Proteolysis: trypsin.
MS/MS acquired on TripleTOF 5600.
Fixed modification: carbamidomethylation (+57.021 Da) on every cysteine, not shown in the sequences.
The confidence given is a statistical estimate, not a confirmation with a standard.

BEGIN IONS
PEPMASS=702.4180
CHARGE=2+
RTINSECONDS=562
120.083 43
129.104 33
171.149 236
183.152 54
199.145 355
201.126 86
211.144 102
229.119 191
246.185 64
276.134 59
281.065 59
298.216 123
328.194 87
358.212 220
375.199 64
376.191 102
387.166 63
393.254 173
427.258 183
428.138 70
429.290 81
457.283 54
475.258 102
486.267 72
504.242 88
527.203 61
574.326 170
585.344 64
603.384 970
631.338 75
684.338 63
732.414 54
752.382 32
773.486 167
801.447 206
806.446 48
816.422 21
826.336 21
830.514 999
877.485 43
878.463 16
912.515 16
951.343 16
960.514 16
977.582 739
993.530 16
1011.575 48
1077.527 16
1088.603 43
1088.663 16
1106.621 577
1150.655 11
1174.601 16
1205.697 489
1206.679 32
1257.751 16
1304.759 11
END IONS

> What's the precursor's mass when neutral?
Computed: 1402.821 Da. Method: (m/z − 1.00728) × 2.

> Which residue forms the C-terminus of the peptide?
Lysine (K).

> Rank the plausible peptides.
VVVEFGAVPIFVK
Confidence in the match: near certain, 99%
Runners-up: none found

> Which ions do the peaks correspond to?
m/z 246.185: y2
m/z 393.254: y3
m/z 603.384: y5
m/z 773.486: y7
m/z 830.514: y8
m/z 977.582: y9
m/z 1106.621: y10
m/z 1205.697: y11
m/z 1304.759: y12
m/z 199.145: b2
m/z 298.216: b3
m/z 427.258: b4
m/z 574.326: b5
m/z 631.338: b6
m/z 801.447: b8
m/z 1011.575: b10
m/z 129.104: y1-H2O
m/z 1088.603: y10-H2O
m/z 171.149: a2
m/z 211.144: internal PI
m/z 229.119: internal VE
m/z 276.134: internal FGA
m/z 358.212: internal PIF
m/z 457.283: internal VPIF
m/z 475.258: internal VVEF
m/z 120.083: Imm-F

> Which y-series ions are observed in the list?
y2, y3, y5, y7, y8, y9, y10, y11 and y12.